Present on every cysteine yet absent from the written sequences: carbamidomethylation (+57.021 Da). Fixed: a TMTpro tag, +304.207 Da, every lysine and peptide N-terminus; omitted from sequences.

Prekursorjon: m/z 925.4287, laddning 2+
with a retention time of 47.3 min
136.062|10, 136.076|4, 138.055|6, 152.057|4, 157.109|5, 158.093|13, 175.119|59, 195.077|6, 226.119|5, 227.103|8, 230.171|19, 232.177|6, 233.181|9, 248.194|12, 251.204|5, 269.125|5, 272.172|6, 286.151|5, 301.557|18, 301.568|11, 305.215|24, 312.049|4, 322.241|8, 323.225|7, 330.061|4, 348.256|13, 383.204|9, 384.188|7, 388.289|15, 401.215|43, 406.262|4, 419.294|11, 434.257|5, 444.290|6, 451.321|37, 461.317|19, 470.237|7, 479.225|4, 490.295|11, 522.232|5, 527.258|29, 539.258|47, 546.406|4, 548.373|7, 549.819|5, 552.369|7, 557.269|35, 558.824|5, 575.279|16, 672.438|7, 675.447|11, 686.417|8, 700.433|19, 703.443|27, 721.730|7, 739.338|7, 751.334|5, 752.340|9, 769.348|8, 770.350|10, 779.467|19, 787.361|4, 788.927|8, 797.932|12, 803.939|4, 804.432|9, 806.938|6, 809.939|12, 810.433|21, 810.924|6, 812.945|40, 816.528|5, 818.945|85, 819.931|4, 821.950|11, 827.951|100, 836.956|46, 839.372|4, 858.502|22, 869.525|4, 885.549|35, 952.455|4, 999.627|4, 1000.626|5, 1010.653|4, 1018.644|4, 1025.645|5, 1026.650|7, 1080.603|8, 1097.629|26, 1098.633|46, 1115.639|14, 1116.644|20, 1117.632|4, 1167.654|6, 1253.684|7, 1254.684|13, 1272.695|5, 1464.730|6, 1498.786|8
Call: RLEIS[Phospho]PDSS[Phospho]PER
Match confidence: probable, 95%
PTMs: phosphorylation on S5 and phosphorylation on S9; Formula: C65[13C]7H123N19[15N]2O31P2; Calculated monoisotopic mass: 1848.8345 Da; Species: Mus musculus; Residues whose order the peaks leave open: L2-E3, S5-S9, P10-E11
Assigned peaks: 175.119 is y1 | 401.215 is y3 | 885.549 is b5-98 | 557.269 is y5-98 | 703.443 is b3 | 1097.629 is b7-98 | 305.215 is whole tag | 461.317 is b1 | 158.093 is y1-17 | 675.447 is a3 | 383.204 is y3-18 | 686.417 is b3-17 | 769.348 is y7-98 | 470.237 is y4-98 | 384.188 is y3-17 | 157.109 is y1-18 | 286.151 is y2-18 | 816.528 is b4 | 546.406 is a2

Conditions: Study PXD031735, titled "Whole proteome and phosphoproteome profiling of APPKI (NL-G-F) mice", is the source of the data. The sample originates from Mus musculus. Sample details: material: brain. Proteins were subjected to digestion with trypsin. Which instrument and fragmentation? Q Exactive HF and HCD.